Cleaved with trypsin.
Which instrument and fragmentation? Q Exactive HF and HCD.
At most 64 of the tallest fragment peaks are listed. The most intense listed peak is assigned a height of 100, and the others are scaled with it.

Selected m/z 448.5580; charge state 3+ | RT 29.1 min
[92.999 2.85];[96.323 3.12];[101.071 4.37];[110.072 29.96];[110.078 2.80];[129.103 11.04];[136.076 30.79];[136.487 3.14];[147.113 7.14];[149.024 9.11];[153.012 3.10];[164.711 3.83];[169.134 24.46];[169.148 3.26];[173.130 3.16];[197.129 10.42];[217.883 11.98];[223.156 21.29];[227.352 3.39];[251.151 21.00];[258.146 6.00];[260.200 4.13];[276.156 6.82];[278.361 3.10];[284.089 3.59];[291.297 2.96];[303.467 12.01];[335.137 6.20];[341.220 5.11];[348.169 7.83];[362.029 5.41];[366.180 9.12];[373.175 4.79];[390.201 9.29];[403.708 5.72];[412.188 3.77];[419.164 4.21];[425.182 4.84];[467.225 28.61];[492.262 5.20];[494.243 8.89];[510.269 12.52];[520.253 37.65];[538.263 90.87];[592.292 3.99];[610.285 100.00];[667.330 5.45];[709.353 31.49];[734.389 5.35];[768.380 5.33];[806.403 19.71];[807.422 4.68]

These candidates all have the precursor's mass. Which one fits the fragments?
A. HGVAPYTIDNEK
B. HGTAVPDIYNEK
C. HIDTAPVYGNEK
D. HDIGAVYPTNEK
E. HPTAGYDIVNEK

Answer: C

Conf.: 0.99
Assigned peaks:
  110.072 Imm-H
  129.103 y1-H2O
  136.076 Imm-Y
  147.113 y1
  169.134 PV-CO internal
  197.129 PV internal
  223.156 a2
  251.151 b2
  258.146 y2-H2O
  276.156 y2
  335.137 YGN internal
  348.169 b3-H2O
  366.180 b3
  373.175 y3-NH3
  390.201 y3
  403.708 y7^2
  467.225 b4
  510.269 a5
  520.253 b5-H2O
  538.263 b5
  610.285 y5
  709.353 y6
  734.389 b7
  806.403 y7